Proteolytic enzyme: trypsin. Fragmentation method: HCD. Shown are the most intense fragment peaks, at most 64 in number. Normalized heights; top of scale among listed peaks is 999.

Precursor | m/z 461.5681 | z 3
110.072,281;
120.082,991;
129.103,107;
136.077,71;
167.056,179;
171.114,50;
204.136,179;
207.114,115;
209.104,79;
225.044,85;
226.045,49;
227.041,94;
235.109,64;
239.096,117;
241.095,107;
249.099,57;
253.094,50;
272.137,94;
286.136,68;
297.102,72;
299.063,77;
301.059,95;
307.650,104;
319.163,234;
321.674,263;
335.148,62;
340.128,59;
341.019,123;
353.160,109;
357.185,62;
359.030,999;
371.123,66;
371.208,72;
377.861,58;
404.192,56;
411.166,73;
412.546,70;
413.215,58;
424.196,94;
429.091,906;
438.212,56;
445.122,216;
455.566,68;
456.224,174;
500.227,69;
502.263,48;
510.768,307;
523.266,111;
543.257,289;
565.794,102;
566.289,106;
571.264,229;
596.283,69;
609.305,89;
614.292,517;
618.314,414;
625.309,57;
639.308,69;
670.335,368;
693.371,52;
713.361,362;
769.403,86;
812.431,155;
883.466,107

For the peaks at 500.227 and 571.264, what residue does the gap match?
The residue matching the gap of 71.037 is alanine (A), residue mass 71.037.

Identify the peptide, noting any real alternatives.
{"FSQHAVVASHN[Deamidated]GK": "confident, 99%"}

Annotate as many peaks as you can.
y2: 204.136
y3: 319.163
y4: 456.224
y5: 543.257
y6: 614.292
y6++: 307.650
y7: 713.361
y7++: 357.185
y8: 812.431
y9: 883.466
y10++: 510.768
y12++: 618.314
y12+++: 412.546
b2: 235.109
b4: 500.227
b5: 571.264
b5++: 286.136
b6: 670.335
b7: 769.403
y1-H2O: 129.103
y4-H2O: 438.212
y6-H2O: 596.283
y11-H2O++: 565.794
y11-NH3++: 566.289
y12-H2O++: 609.305
a2: 207.114
prec-H2O+++: 455.566
int(AV): 171.114
int(HA): 209.104
int(HN[Deamidated]): 253.094
int(SQH-H2O): 335.148
int(SHN[Deamidated]): 340.128
int(SQH): 353.160
int(ASHN[Deamidated]): 411.166
int(SQHA): 424.196
H immonium: 110.072
F immonium: 120.082